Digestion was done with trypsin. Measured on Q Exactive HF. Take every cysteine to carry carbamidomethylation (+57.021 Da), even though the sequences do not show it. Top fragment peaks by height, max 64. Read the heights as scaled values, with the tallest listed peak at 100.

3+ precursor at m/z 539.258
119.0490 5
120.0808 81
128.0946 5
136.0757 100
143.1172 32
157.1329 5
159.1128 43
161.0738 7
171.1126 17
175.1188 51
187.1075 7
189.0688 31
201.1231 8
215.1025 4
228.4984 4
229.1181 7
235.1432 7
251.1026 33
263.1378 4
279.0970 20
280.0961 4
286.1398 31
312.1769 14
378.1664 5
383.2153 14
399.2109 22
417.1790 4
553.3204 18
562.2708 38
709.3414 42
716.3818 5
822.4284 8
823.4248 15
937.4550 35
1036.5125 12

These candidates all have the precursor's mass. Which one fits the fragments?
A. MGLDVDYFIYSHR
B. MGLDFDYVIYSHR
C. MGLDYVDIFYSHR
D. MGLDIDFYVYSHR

Answer: C

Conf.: secure, 99%
Fragment assignments:
175.1188 y1
312.1769 y2
399.2109 y3
562.2708 y4
709.3414 y5
822.4284 y6
937.4550 y7
1036.5125 y8
189.0688 b2
417.1790 b4
161.0738 a2
143.1172 int GL-CO
171.1126 int GL
187.1075 int VD-CO
201.1231 int LD-CO
215.1025 int VD
229.1181 int LD
235.1432 int YV-CO
251.1026 int YS
263.1378 int YV
279.0970 int DY
286.1398 int GLD
378.1664 int DYV
120.0808 immonium F
136.0757 immonium Y